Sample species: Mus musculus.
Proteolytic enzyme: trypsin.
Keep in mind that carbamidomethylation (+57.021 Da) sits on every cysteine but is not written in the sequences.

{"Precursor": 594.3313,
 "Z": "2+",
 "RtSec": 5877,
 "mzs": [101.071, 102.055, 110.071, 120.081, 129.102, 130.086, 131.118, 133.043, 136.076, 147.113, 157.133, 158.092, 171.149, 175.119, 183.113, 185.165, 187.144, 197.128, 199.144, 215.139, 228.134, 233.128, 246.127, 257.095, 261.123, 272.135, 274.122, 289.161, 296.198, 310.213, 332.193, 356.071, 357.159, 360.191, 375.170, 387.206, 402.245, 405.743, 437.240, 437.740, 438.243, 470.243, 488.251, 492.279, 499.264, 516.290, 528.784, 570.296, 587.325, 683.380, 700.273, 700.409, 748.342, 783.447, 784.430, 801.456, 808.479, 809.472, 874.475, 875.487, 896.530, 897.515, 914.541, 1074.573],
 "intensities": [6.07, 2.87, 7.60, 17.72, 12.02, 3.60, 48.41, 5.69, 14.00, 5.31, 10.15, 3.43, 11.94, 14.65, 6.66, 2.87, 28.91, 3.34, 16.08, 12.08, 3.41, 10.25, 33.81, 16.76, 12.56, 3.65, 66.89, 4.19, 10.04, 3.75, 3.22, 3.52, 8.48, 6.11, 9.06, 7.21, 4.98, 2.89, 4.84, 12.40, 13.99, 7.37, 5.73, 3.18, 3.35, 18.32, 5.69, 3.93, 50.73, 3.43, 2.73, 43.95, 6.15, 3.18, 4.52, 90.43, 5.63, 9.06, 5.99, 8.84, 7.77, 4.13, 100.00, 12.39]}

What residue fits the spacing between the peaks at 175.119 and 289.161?
A difference of 114.042 is observed; it matches asparagine (N), residue mass 114.043.

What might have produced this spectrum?
LCLTLANLNR - confident

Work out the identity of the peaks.
Imm-C(cam) (133.04); y1-17 (158.09); y1 (175.12); internal LT-28 (187.14); internal LT-18 (197.13); internal LT (215.14); internal NL (228.13); a2 (246.13); y2-17 (272.14); b2 (274.12); y2 (289.16); internal CLT-18 (357.16); internal CLT (375.17); b3 (387.21); y3 (402.25); b4-18 (470.24); b4 (488.25); y4-17 (499.26); y4 (516.29); y9-18^2+ (528.78); y5-17 (570.30); y5 (587.33); y6-17 (683.38); y6 (700.41); y7-18 (783.45); y7-17 (784.43); y7 (801.46); y8-18 (896.53); y8-17 (897.52); y8 (914.54); y9 (1074.57)